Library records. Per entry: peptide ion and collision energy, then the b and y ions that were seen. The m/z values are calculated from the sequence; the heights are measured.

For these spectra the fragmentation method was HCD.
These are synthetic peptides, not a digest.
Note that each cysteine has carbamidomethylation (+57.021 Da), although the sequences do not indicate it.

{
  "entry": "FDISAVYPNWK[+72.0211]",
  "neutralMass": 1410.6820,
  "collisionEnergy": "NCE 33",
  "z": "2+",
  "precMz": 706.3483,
  "mz_array": [263.10,376.19,463.22,949.48,1036.51,1149.59,1264.62],
  "intensity_array": [945,158,146,621,1000,182,110],
  "label": ["b2","b3","b4","y7","y8","y9","y10"]
}

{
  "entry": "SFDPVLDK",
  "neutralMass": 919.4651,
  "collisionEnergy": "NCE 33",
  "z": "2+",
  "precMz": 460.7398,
  "mz_array": [147.11,235.11,262.14,286.18,350.13,375.22,474.29,571.34,686.37,833.44],
  "intensity_array": [643,616,249,59,94,459,114,1000,397,41],
  "label": ["y1","b2","y2","y5^2","b3","y3","y4","y5","y6","y7"]
}

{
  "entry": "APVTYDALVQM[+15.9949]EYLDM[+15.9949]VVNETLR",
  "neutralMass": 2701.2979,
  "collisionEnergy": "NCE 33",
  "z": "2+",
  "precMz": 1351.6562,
  "mz_array": [169.10,175.12,288.20,389.25,518.29,632.34,731.40],
  "intensity_array": [235,1000,730,480,215,565,518],
  "label": ["b2","y1","y2","y3","y4","y5","y6"]
}

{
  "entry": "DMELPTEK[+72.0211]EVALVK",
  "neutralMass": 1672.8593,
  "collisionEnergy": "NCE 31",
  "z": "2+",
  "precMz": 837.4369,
  "mz_array": [147.11,246.18,247.07,376.12,430.30,489.20,529.37,593.34,649.88,658.31,658.41,764.38,858.53,987.57,1088.62,1185.67,1298.76,1428.69,1558.84],
  "intensity_array": [411,107,1000,876,60,74,110,511,41,13,30,81,86,92,64,726,26,10,9],
  "label": ["y1","y2","b2","b3","y4","b4","y5","y10^2","y11^2","b11^2","y6","b13^2","y7","y8","y9","y10","y11","b12","y13"]
}

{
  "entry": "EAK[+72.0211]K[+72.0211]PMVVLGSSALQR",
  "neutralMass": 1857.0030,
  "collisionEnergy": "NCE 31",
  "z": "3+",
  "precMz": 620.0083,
  "mz_array": [175.12,201.09,301.16,303.18,349.69,401.20,415.21,416.26,464.74,487.30,570.82,574.33,599.33,601.32,629.35,661.36,698.37,718.38,729.41,778.42,829.41,829.47,831.47,928.48,930.54,1027.55,1029.61],
  "intensity_array": [341,31,61,85,219,262,157,185,75,127,4,116,20,241,8,310,84,1000,54,19,112,27,382,248,247,21,30],
  "label": ["y1","b2","b4^2","y2","b5^2","b3","b6^2","y3","b7^2","y4","b9^2","y5","b10^2","b4","y12^2","y6","b5","y7","y13^2","b14^2","b6","y14^2","y8","b7","y9","b8","y10"]
}

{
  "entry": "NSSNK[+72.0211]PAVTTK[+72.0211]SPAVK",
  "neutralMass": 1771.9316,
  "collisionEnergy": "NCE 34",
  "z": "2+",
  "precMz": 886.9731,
  "mz_array": [147.11,202.08,289.11,403.16,414.27,501.30,585.84,603.27,701.42,802.47,903.51,1002.58,1073.62,1170.67,1370.79],
  "intensity_array": [56,149,36,135,241,145,43,246,71,114,264,96,73,1000,62],
  "label": ["y1","b2","b3","b4","y4","y5","y11^2","b5","y6","y7","y8","y9","y10","y11","y12"]
}

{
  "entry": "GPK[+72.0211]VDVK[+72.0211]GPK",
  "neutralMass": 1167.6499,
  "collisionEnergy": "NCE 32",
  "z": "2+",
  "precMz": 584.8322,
  "mz_array": [147.11,155.08,244.17,301.19,355.20,358.20,454.27,463.25,501.30,507.80,556.32,569.29,600.37,668.36,715.40,814.47,868.48,925.50,1014.58],
  "intensity_array": [404,238,135,310,1000,7,167,3,138,102,466,36,203,44,651,918,32,11,232],
  "label": ["y1","b2","y2","y3","b3","y6^2","b4","b8^2","y4","y8^2","y9^2","b5","y5","b6","y6","y7","b7","b8","y8"]
}

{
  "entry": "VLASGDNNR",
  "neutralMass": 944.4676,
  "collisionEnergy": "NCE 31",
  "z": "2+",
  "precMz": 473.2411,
  "mz_array": [175.12,213.16,284.20,288.13,289.16,331.65,367.16,371.23,403.20,423.71,518.23,575.25,657.32,662.29,733.32,771.36,846.41],
  "intensity_array": [226,502,16,18,50,12,13,18,191,35,29,177,2,451,1000,16,117],
  "label": ["y1","b2","b3","y5^2","y2","y6^2","y7^2","b4","y3","y8^2","y4","y5","b7","y6","y7","b8","y8"]
}

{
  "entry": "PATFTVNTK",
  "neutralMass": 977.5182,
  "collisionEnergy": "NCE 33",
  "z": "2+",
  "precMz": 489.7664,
  "mz_array": [147.11,169.10,248.16,270.14,362.20,417.21,461.27,518.26,562.32,709.39,731.37,810.44,832.42,881.47],
  "intensity_array": [319,951,229,272,632,63,266,44,509,428,114,1000,27,815],
  "label": ["y1","b2","y2","b3","y3","b4","y4","b5","y5","y6","b7","y7","b8","y8"]
}

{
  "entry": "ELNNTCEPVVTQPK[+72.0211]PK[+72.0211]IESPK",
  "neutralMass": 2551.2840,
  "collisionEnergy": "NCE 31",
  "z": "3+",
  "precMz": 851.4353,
  "mz_array": [147.11,243.13,244.17,287.17,331.20,357.18,435.75,460.24,535.81,572.27,573.32,584.33,773.44,870.49,1057.46,1070.61,1155.59,1156.53,1167.66,1295.72,1396.77,1482.69,1495.84],
  "intensity_array": [208,121,236,6,233,83,44,110,16,80,84,610,31,779,27,41,11,9,1000,6,65,12,9],
  "label": ["y1","b2","y2","y5^2","y3","b3","y7^2","y4","y8^2","b5","y5","y9^2","y6","y7","b9","y8","y19^2","b10","y9","y10","y11","b13","y12"]
}